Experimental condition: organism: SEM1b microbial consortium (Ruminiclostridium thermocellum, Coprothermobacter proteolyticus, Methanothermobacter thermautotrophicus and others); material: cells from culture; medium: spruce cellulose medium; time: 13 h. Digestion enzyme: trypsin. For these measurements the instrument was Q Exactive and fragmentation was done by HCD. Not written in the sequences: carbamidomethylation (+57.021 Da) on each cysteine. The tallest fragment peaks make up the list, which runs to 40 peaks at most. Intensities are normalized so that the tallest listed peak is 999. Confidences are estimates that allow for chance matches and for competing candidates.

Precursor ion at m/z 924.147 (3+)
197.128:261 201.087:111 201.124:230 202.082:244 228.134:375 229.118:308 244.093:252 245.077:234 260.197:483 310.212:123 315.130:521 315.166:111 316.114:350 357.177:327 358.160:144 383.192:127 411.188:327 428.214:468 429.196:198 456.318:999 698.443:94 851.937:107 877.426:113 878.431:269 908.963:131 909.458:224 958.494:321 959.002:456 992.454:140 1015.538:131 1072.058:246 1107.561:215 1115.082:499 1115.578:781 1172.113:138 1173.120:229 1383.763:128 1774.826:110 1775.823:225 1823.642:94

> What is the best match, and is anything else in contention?
1. INEAISNIVNGFDGVREEN[Deamidated]LEPVLK 0.90

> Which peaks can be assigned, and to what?
456.318 y4, 1115.578 y20++, 315.130 internal NEA, 260.197 y2, 428.214 b4, 959.002 y17++ M+1, 228.134 b2, 357.177 b3, 411.188 b4-NH3, 958.494 y17++, 229.118 internal N[Deamidated]L, 197.128 internal PV, 244.093 internal NE, 1072.058 y19++, 202.082 internal SN, 245.077 internal EN[Deamidated], 201.124 internal IS, 909.458 y16++ M+1, 358.160 internal EN[Deamidated]L, 1172.113 y21++, 908.963 y16++, 310.212 internal PVL, 315.166 internal ISN, 201.087 internal EA, 851.937 y15++, 698.443 y6

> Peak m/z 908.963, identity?
m/z 908.963 is identified as y16++, representing the last 16 residues (NGFDGVREENLEPVLK), charge 2+.